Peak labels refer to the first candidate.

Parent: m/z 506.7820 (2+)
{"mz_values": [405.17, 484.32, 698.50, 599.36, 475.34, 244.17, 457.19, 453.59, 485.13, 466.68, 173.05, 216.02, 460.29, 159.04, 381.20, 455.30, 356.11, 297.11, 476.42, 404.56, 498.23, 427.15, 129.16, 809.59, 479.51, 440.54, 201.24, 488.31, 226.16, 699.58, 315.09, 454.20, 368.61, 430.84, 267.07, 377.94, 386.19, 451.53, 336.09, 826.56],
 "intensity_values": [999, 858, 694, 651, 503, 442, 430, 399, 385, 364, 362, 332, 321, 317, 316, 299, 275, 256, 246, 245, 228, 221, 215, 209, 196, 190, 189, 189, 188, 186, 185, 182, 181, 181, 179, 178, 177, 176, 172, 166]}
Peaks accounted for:
m/z 129.16: y1-H2O+
m/z 159.04: a2+
m/z 226.16: y2-H2O+
m/z 244.17: y2+
m/z 297.11: b3-H2O+
m/z 315.09: b3+
m/z 381.20: y3+
m/z 386.19: a4+
m/z 457.19: y8++
m/z 599.36: y5+
m/z 698.50: y6+
m/z 699.58: y6+ 13C
m/z 826.56: y7+
Possible peptides:
* VSQVAFHPK (99%)
PTMs: none | Error: -0.7 ppm | Backbone bonds with an ion: 6 of 8 | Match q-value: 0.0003 | Residues whose order the peaks leave open: A5-F6, P8-K9

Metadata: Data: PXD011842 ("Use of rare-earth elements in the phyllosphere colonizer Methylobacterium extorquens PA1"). The material is from Methylorubrum extorquens PA1. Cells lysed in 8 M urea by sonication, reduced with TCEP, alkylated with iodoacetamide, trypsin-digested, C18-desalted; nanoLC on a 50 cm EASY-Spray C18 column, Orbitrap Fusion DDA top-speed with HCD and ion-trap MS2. The sample: strain: PA1; material: bacterial cells. The protease here was trypsin. Mass spectrometer: Orbitrap Fusion. Fragmentation method: HCD. Fragments were measured at unit resolution, so match them within 0.5 m/z.